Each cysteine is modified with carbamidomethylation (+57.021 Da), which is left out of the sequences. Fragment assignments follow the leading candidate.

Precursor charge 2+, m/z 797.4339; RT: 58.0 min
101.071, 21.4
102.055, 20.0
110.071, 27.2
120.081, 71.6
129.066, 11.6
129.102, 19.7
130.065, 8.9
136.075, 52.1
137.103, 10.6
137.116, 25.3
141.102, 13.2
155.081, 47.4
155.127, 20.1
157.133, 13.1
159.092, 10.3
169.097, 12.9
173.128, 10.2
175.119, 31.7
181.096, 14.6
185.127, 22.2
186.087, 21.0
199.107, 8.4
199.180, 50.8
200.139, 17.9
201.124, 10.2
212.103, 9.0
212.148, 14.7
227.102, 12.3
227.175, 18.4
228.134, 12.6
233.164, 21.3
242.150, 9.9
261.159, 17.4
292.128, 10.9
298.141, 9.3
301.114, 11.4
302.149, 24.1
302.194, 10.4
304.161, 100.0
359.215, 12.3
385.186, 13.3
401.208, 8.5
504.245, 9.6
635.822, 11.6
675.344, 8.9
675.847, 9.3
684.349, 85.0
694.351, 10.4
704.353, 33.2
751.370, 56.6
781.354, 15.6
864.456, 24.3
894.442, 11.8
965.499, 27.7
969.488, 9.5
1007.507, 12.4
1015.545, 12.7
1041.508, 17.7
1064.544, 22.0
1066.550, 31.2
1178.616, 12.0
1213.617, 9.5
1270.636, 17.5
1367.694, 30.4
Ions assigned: [(102.055, "E immonium"), (120.081, "F immonium"), (155.081, "int. PG"), (175.119, "y1"), (199.180, "a2"), (227.175, "b2"), (302.149, "int. PGF"), (304.161, "y2"), (504.245, "int. PGFTT"), (635.822, "y11²⁺"), (675.344, "y12-H2O²⁺"), (675.847, "y12-H2O²⁺ 13C"), (684.349, "y12²⁺"), (694.351, "y5"), (751.370, "y6"), (864.456, "y7"), (965.499, "y8"), (1066.550, "y9"), (1213.617, "y10"), (1270.636, "y11"), (1367.694, "y12")]
Sequences that fit:
1) LLPGFTTLGFKDER | 99%
Mods: none | Elemental formula: C74H116N18O21 | Monoisotopic mass: 1592.8562 Da | Share of listed intensity explained: 51% | Taxon: Homo sapiens | Stretches of unproven order: F10-D12

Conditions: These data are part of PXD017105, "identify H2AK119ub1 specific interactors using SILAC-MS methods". Sample: Homo sapiens. Experimental condition: strain: HEK293T; material: nuclear extract pull-down; extract: mononucleosome pull-down, in-gel digest; bait: H2AK119ub1 mononucleosome and unmodified H2A mononucleosome mixed. Proteins were subjected to digestion with trypsin. MS2 spectra: HCD, acquired on Q Exactive.